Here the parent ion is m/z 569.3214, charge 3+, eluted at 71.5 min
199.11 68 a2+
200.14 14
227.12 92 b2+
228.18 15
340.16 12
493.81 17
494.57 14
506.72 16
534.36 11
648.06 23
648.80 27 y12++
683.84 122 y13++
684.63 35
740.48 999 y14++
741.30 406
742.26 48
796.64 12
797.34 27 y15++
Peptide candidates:
- LILADIQDDLGHALAK: highly likely
Chemical formula: C76H128N20O24; Error: +0.8 ppm; Intensity explained: 68%; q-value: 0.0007; Neutral mass: 1704.942 Da; Stretches of unproven order: D5-K16

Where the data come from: Protein digestion was performed with trypsin. Acquired with CID fragmentation. Fragment masses are of low resolution, good to about 0.5 m/z.